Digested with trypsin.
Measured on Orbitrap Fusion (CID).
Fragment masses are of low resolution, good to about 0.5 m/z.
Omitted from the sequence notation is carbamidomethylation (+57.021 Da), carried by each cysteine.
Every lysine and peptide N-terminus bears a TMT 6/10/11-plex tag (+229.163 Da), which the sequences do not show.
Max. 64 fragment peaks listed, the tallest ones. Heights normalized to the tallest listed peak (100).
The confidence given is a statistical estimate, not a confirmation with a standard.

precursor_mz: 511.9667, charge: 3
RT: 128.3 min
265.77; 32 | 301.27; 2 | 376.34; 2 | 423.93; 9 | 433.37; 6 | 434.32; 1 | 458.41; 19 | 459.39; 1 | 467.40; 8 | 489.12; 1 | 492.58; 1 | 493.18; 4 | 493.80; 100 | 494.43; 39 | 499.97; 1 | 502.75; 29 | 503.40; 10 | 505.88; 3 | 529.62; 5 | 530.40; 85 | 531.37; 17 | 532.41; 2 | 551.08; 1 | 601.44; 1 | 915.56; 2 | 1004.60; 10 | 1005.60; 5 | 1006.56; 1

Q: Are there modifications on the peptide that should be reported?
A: The answer is no.

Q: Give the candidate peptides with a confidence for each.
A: MPLFGASAPGK
Reliability: 99%

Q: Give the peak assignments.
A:
mz,ion
376.34,y1
433.37,y2
530.40,y3
265.77,y3++
601.44,y4
301.27,y4++
423.93,b6++
467.40,b7++
1004.60,b8
502.75,b8++
493.80,b8-H2O++
458.41,b2 or b7-H2O++
434.32,y2 iso1
531.37,y3 iso1
1005.60,b8 iso1

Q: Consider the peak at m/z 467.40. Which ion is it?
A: m/z 467.40 is b7++: the first 7 residues (MPLFGAS), charge 2+.